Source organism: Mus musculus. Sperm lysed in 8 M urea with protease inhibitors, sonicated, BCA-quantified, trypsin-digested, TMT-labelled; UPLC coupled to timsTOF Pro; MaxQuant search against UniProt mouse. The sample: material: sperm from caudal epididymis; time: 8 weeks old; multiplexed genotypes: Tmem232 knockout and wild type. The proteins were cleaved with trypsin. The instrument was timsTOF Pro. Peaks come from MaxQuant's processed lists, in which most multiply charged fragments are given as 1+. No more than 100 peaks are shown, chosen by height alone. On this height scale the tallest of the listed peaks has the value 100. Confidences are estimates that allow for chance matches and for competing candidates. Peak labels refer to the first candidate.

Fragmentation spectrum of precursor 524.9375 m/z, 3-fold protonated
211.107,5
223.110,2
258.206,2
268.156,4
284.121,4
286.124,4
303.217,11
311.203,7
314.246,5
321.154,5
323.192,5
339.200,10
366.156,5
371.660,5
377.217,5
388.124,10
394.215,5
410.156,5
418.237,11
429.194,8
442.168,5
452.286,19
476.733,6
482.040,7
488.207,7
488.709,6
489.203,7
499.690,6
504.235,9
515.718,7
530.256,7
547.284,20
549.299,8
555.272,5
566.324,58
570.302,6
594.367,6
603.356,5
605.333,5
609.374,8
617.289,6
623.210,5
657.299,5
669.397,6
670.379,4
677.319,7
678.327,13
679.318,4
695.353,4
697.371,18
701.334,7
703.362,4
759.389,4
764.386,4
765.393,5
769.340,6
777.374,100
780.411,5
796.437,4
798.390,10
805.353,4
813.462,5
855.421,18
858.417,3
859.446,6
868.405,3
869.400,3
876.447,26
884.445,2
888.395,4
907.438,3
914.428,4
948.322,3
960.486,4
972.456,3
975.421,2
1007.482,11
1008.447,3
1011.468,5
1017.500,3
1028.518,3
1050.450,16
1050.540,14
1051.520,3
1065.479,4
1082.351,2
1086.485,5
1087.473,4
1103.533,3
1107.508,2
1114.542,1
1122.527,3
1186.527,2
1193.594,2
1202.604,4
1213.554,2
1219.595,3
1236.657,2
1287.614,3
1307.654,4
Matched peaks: 303.22 -> y2 | 418.24 -> y3 | 547.28 -> y4 | 777.37 -> y6 | 876.45 -> y7 | 1007.48 -> y8 | 504.24 -> y8^2+ | 566.32 -> b6 | 697.37 -> b7 | 796.44 -> b8 | 530.26 -> y4-NH3 | 858.42 -> y7-H2O | 1086.49 -> y9-H2O | 1087.47 -> y9-NH3 | 339.20 -> b4-NH3 | 452.29 -> b5-NH3 | 549.30 -> b6-NH3 | 211.11 -> int IN(-nh3)
Likeliest peptide: KGVAIN(-nh3)MVTEEDKR - 35%; alternatively other - 65%